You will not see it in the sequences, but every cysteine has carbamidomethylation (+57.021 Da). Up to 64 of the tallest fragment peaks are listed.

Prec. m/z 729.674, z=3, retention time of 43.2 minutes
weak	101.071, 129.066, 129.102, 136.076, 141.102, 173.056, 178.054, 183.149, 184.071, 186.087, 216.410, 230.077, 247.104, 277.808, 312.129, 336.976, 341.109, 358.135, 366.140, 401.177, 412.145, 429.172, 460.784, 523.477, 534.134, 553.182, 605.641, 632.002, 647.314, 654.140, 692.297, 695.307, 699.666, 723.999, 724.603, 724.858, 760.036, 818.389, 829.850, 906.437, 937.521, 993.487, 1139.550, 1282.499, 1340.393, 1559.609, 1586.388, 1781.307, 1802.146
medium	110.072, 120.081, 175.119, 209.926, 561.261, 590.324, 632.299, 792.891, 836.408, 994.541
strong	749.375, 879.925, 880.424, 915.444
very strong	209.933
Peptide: N(+0.98)GGQASSSPNYEGPLHSLQSR [firm]
Mods: deamidation on N1; Formula: C90H139N29O35; Share of listed intensity explained: 50%; Protein's organism: Homo sapiens; Measured neutral mass: 2186.000 Da
Fragment matches:
imm Q 101.071
imm H 110.072
imm Y 136.076
b2 173.056
y1 175.119
internal-GQ 186.087
b3 230.077
b4-NH3 341.109
b4 358.135
a5 401.177
b5-NH3 412.145
b5 429.172
y5 590.324
prec-NH3+++ 723.999
y13++ 749.375
y14++ 792.891
y15++ 836.408
y16++ 879.925
y16++ isotope 880.424
y17-H2O++ 906.437
y17++ 915.444
y8 937.521
y9 994.541

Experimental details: Sample origin: Homo sapiens. Conditions of this sample: strain: U2OS; material: cells; extract: SUMO-modified peptides enriched; method: Q Exactive HF, fractionated; fraction: fraction 3. The proteins had been digested by trypsin. The data were collected using HCD fragmentation.